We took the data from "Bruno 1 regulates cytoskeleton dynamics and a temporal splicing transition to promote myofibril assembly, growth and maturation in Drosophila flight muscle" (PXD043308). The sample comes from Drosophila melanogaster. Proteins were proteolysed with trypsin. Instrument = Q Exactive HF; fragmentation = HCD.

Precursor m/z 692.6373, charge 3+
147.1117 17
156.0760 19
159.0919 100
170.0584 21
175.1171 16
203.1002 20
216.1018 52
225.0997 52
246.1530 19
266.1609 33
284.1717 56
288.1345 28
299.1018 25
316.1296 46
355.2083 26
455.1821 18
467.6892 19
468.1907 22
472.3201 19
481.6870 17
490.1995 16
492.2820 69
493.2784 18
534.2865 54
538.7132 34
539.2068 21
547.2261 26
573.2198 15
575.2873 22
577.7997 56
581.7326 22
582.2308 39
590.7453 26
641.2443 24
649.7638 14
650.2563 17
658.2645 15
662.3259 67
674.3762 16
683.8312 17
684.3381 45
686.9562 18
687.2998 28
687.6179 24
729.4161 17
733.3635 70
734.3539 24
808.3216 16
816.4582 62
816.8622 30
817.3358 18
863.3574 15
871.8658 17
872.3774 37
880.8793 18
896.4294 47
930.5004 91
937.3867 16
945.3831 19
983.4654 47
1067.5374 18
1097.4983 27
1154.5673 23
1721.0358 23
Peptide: WEQSHSSHNSYASGYAHK - high, 99%
Modified residues: none
Formula: C90H122N28O30
Monoisotopic mass: 2074.8882 Da
Error: +0.9 ppm
Matched intensity: 48%
Backbone bonds with an ion: 11 of 17
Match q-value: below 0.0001
Protein match: Cuticular protein 92F (Cpr92F, Q9VDJ8)
Position in protein: 301-318
Organism: Drosophila melanogaster
Measured neutral mass: 2074.890 Da
Residues whose order the peaks leave open: W1-E2, S4-H8, G14-Y15
Annotated peaks: immonium W = 159.0919, y7 = 733.3635, y6 = 662.3259, y2 = 284.1717, internal SH = 225.0997, y9 = 983.4654, y8 = 896.4294, b2 = 316.1296, b10-NH3++ = 582.2308, y16-NH3++ = 872.3774, b9-NH3++ = 538.7132, y2-H2O = 266.1609, y15++ = 816.8622, a2 = 288.1345, y10 = 1097.4983, y3 = 355.2083, b10++ = 590.7453, b9++ = 547.2261, b10-H2O++ = 581.7326, y5 = 575.2873, parent-NH3+++ = 686.9562, y16++ = 880.8793, y1 = 147.1117, b8-NH3++ = 481.6870, b5-H2O = 650.2563, b8++ = 490.1995